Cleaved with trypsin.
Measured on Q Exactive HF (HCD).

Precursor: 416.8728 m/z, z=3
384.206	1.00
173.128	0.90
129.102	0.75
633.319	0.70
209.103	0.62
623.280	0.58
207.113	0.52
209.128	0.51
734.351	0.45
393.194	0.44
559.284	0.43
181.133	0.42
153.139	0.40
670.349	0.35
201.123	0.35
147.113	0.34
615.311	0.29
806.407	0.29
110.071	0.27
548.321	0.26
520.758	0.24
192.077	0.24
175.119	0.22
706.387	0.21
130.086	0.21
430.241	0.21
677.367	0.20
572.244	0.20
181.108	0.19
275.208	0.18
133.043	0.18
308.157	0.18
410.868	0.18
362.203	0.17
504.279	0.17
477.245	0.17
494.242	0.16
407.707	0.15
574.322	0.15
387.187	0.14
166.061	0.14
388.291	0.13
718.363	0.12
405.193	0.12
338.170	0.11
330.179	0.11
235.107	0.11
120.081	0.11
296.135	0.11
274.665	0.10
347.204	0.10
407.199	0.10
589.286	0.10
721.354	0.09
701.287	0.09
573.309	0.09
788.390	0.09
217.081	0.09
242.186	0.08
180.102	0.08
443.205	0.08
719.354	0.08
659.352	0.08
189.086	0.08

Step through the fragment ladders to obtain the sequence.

For precursor m/z 416.8728 and charge 3+: neutral mass 1247.597 Da.

Take water plus a proton (19.018) as the start and read the y series from the C-terminus:
y1 147.113: +128.095 = K
y2 275.208: +128.095 = K
y3 388.291: +113.083 = L/I
y4 548.321: +160.030 = C(+57.02)
y5 677.367: +129.046 = E
y6 806.407: +129.040 = E
Remainder from the last y ion to MH+: 442.20 = a gap, not read here

Starting from a proton (1.007), the b series reads from the N-terminus:
b2 209.103: +208.096 = a gap that fits A + H (order open)
b3 296.135: +87.032 = S
b4 443.205: +147.070 = F
b5 572.244: +129.039 = E
b6 701.287: +129.043 = E

So far the sequence reads <208.096>SFEEC[Carbamidomethyl]LKK, with masses in place of the unread parts. Each L may be isoleucine.

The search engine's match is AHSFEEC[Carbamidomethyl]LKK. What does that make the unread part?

208.096 = AH (calculated 208.096)
Whole peptide: calculated 1247.597 Da, measured 1247.597.

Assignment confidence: very high, 99%
Marked peaks: [(110.07, "H immonium"), (120.08, "F immonium"), (129.10, "y1-H2O"), (130.09, "y1-NH3"), (133.04, "C(cam) immonium"), (147.11, "y1"), (181.11, "a2"), (209.10, "b2"), (274.67, "y4^2+"), (275.21, "y2"), (296.14, "b3"), (330.18, "y5-H2O^2+"), (388.29, "y3"), (393.19, "y9^3+"), (410.87, "p-H2O^3+"), (443.21, "b4"), (477.25, "y7^2+"), (520.76, "y8^2+"), (548.32, "y4"), (572.24, "b5"), (589.29, "y9^2+"), (659.35, "y5-H2O"), (677.37, "y5"), (701.29, "b6"), (788.39, "y6-H2O"), (806.41, "y6")]